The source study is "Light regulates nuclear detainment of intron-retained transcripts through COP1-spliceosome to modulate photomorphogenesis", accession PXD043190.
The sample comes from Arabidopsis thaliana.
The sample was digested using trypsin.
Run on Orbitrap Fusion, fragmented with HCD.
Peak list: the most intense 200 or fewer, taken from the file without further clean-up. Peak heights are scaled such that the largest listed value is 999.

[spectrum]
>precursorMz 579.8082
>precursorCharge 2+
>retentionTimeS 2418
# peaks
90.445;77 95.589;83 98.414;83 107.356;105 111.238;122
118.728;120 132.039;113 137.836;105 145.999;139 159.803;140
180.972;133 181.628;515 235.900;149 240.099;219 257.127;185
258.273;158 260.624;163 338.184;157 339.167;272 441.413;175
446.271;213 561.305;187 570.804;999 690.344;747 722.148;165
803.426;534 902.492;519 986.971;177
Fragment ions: 240.099 (b2-NH3), 257.127 (b2), 338.184 (b3-H2O), 339.167 (b3-NH3), 446.271 (y4), 561.305 (y5), 570.804 (prec-H2O++), 690.344 (y6), 803.426 (y7), 902.492 (y8)
Plausible peptides: {"QQVIEDASLR": "very strong, 99%"}
Formula: C48H83N15O18; Precursor error: -1.9 ppm; Matched intensity: 60%; Neutral mass: 1157.602 Da; Order taken from the database: A7-R10